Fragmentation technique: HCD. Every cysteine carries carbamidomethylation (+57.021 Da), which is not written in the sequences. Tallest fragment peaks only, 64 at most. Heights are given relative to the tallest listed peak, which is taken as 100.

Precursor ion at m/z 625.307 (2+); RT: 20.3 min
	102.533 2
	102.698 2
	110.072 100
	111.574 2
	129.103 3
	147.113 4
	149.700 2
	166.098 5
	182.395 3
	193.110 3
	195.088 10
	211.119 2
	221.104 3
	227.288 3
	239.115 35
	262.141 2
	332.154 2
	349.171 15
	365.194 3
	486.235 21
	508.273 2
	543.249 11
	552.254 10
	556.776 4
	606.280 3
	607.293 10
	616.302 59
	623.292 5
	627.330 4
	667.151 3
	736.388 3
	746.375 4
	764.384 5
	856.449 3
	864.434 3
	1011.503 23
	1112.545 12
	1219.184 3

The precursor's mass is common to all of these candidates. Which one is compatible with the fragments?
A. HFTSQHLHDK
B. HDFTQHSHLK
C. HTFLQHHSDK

Option: C; peptide: HTFLQHHSDK.

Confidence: high
Peak identities:
110.07  H immonium
129.10  y1-H2O
147.11  y1
211.12  a2
221.10  b2-H2O
239.12  b2
262.14  y2
349.17  y3
486.24  y4
543.25  b9-H2O^2
552.25  b9^2
556.78  y9^2
616.30  prec-H2O^2
623.29  y5
627.33  b5
736.39  a6
746.38  b6-H2O
764.38  b6
864.43  y7
1011.50  y8
1112.55  y9